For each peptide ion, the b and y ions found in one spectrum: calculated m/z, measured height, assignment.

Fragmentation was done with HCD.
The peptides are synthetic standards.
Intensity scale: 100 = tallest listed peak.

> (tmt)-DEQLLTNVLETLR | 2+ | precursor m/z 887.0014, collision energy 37
175.119|90% y1
288.203|16% y2
345.197|86% b1
389.251|58% y3
474.240|74% b2
518.293|13% y4
602.298|100% b3
631.377|17% y5
715.382|94% b4
730.446|13% y6
828.466|69% b5
844.489|21% y7
929.514|27% b6
945.536|46% y8
1043.557|45% b7
1058.620|46% y9
1142.625|33% b8
1171.704|29% y10
1255.710|14% b9
1299.763|28% y11
1384.752|14% b10
1428.806|34% y12
1485.800|3% b11
1598.884|10% b12

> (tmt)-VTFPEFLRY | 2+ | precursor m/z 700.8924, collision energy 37
182.081|4% y1
329.239|47% b1
338.182|7% y2
430.286|37% b2
451.266|5% y3
577.355|66% b3
598.335|38% y4
610.355|24% b8^2
674.407|3% b4
727.377|3% y5
803.450|100% b5
824.430|39% y6
950.518|46% b6
971.499|25% y7
1063.603|16% b7
1072.546|71% y8

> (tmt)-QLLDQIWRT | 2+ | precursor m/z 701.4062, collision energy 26
358.229|15% b1
462.246|3% y3
471.313|9% b2
575.330|2% y4
584.397|10% b3
641.877|26% b8^2
699.424|100% b4
703.389|84% y5
818.416|8% y6
827.482|16% b5
931.500|9% y7
940.567|26% b6
1044.584|17% y8
1126.646|4% b7

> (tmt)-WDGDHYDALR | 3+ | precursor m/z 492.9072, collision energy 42
175.119|66% y1
288.203|6% y2
359.240|62% y3
387.698|5% y6^2
416.250|10% b1
420.696|9% b5^2
473.723|1% y8^2
474.267|39% y4
531.276|34% b2
559.741|8% b7^2
588.298|15% b3
637.330|43% y5
703.325|100% b4
774.389|7% y6
840.384|3% b5
946.438|2% y8
1061.465|2% y9

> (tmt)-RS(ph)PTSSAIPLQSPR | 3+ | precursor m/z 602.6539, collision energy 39
175.119|48% y1
193.639|12% b1^2
272.172|12% y2
277.138|18% b2^2
349.203|14% y6^2
359.204|10% y3
376.189|4% b4^2
386.271|7% b1
419.705|3% b5^2
463.221|2% b6^2
487.262|23% y4
498.739|7% b7^2
555.281|8% b8^2
600.346|19% y5
697.399|100% y6
810.483|7% y7
881.520|6% y8
968.552|7% y9
1055.584|7% y10
1253.685|6% y12

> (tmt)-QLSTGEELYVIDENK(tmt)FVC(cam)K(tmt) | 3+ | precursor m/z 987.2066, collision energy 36
120.081|6% imm F
358.229|98% b1
376.276|67% y1
471.313|48% b2
536.306|53% y2
558.345|37% b3
570.354|12% y5^2
627.376|41% y6^2
635.375|27% y3
659.393|18% b4
691.897|100% y7^2
716.414|25% b5
749.410|27% y8^2
782.443|45% y4
805.952|27% y9^2
845.457|38% b6
855.487|21% y10^2
937.018|36% y11^2
974.499|69% b7
993.560|19% y12^2
1058.082|17% y13^2
1087.583|63% b8
1089.588|22% b15^2
1122.603|8% y14^2
1163.123|28% b16^2
1212.657|21% b17^2
1245.154|27% y17^2
1250.647|44% b9
1253.744|16% y6
1301.696|28% y18^2
1349.715|20% b10
1382.787|15% y7
1462.799|13% b11
1497.814|25% y8
1577.826|21% b12
1610.898|21% y9
1709.966|8% y10

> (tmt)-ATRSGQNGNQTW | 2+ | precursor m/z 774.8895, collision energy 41
205.097|80% y1
301.207|43% b1
306.145|29% y2
402.255|27% b2
472.759|17% b7^2
501.270|40% b8^2
558.291|100% b9^2
622.321|59% b10^2
645.388|10% b4
672.845|22% b11^2
702.410|38% b5
830.468|25% b6
944.511|21% b7
1001.533|23% b8
1115.575|91% b9

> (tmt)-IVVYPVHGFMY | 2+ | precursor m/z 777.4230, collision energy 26
313.122|6% y2
343.254|8% b1
442.323|9% b2
519.321|34% b7^2
541.391|16% b3
547.832|79% b8^2
621.366|100% b9^2
654.270|33% y5
686.886|80% b10^2
704.454|35% b4
801.507|6% b5
850.392|12% y7
900.576|80% b6
1013.455|6% y8
1037.635|13% b7
1211.592|4% y10

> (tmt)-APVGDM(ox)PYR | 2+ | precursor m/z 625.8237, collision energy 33
175.119|16% y1
301.207|74% b1
398.260|1% b2
435.235|8% y3
475.724|3% y8^2
497.328|6% b3
554.350|2% b4
582.270|41% y4
669.377|100% b5
754.319|2% y6
816.412|9% b6
950.440|16% y8
1076.528|2% b8

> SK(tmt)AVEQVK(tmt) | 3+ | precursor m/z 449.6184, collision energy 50
376.276|67% y1
445.297|100% b2
475.344|18% y2
516.334|43% b3
603.403|3% y3
615.403|3% b4
732.445|1% y4
744.445|1% b5

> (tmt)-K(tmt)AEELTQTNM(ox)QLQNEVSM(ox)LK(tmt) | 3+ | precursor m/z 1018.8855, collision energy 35
294.218|2% b1^2
329.736|3% b2^2
376.276|100% y1
394.258|17% b3^2
458.779|36% b4^2
489.360|58% y2
515.321|27% b5^2
533.294|2% y7^2
565.845|35% b6^2
587.428|29% b1
629.874|49% b7^2
636.395|16% y3
658.465|10% b2
680.398|57% b8^2
723.427|77% y4
737.419|86% b9^2
810.937|36% b10^2
822.496|30% y5
874.966|42% b11^2
916.550|59% b4
931.508|17% b12^2
951.538|17% y6
995.538|10% b13^2
1029.635|56% b5
1052.559|5% b14^2
1065.581|30% y7
1117.080|6% b15^2
1130.682|59% b6
1193.640|27% y8
1258.741|49% b7
1306.724|13% y9
1359.788|20% b8
1434.782|6% y10
1473.831|35% b9

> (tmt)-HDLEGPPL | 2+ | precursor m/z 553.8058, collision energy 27
132.102|2% y1
229.155|27% y2
326.207|67% y3
362.695|2% b4^2
367.229|4% b1
383.229|21% y4
391.206|41% b5^2
439.732|100% b6^2
482.256|15% b2
488.258|16% b7^2
512.271|2% y5
595.340|13% b3
724.383|36% b4
781.404|80% b5
878.457|6% b6